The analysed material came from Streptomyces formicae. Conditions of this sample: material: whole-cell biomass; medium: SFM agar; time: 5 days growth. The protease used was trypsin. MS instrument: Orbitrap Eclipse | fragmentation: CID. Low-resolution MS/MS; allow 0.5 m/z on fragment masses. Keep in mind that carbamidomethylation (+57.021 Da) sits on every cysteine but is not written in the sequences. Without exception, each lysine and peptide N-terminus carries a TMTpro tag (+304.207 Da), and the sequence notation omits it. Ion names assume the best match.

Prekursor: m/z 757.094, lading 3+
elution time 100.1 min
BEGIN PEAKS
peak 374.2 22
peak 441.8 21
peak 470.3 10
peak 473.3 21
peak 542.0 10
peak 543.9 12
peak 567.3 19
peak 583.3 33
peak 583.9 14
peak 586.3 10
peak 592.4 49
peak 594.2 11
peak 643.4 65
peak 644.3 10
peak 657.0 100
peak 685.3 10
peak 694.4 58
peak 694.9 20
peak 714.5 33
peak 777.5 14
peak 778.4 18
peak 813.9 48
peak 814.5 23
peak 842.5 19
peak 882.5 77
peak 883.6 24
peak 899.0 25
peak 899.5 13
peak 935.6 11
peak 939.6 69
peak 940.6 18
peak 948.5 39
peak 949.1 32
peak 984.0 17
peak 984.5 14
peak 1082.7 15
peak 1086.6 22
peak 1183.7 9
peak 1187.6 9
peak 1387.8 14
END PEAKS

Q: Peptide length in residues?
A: It contains 19 residues.

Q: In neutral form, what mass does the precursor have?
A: The value is 2268.260 Da, the product of (m/z − 1.00728) and 3.

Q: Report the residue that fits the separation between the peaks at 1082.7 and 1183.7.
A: The gap comes to 101.0. The residue that fits is threonine (T), residue mass 101.0.

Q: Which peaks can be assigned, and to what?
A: 374.2: y3 +AQR, 473.3: y4 +V, 586.3: y5 +L, 643.4: y6 +G, 714.5: y7 +A, 882.5: y9 +PA, 441.8: y9^2, 939.6: y10 +G, 470.3: y10^2, 1086.6: y11 +F, 543.9: y11^2, 1187.6: y12 +T, 594.2: y12^2, 567.3: b2 +VY, 777.5: b4 +PL, 935.6: b6 +TG, 1082.7: b7 +F, 542.0: b7^2, 1183.7: b8 +T, 592.4: b8^2, 1387.8: b10 +FG, 694.4: b10^2, 778.4: b12^2 +PA, 813.9: b13^2 +A, 842.5: b14^2 +G, 899.0: b15^2 +L, 948.5: b16^2 +V, 984.0: b17^2 +A, 657.0: b9-H2O^2, 685.3: b10-H2O^2, 644.3: y6 M+1, 883.6: y9 M+1, 940.6: y10 M+1

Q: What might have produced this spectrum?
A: VYPLTGFTFGPAAGLVAQR, 0.99

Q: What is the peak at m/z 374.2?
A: The ion observed at m/z 374.2 is y3. It represents the last 3 residues (AQR), charge 1+.

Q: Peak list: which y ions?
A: y3, y4, y5, y6, y7, y9, y10, y11 and y12.

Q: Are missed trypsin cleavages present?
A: Zero.